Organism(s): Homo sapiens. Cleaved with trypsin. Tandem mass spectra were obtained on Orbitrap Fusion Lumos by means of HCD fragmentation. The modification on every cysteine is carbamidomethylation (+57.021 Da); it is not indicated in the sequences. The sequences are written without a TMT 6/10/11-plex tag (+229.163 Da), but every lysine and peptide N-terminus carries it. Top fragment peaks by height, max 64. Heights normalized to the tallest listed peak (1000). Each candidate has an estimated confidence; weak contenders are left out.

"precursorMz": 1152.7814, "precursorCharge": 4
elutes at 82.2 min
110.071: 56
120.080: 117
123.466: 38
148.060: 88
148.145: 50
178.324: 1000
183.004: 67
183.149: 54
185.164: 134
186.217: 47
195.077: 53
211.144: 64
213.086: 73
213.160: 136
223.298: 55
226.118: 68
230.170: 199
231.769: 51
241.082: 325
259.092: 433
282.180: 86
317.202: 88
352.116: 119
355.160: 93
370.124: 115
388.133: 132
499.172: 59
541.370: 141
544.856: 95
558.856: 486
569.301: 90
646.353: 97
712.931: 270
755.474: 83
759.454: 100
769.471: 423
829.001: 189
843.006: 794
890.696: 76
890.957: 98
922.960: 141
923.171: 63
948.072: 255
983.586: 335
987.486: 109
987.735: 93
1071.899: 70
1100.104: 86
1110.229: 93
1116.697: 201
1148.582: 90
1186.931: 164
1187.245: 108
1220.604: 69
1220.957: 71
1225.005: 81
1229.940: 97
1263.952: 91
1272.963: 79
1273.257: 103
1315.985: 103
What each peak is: 843.006: b11++, 558.856: b6++, 259.092: y2-H2O, 769.471: b10++, 983.586: b14++, 712.931: b9++, 948.072: b13++, 1116.697: b6, 230.170: cleaved tag, 388.133: y3-H2O, 120.080: F immonium, 759.454: b5, 646.353: b4, 355.160: int PQE, 317.202: b1, 148.060: y1, 1100.104: y27+++, 282.180: int PLA, 226.118: int PQ, 211.144: int PL, 110.071: H immonium, 183.149: int PL-CO
Potential peptides:
  SISEIKPPNLFPLAPQEITHCHDEDDDEEEEEEEE - 0.90
Calculated mass: 4607.1063 Da; Error: -2.1 ppm; Bonds covered: 11 of 34; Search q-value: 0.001; Residues whose order the peaks leave open: I2-E4, P12-L13, P15-E34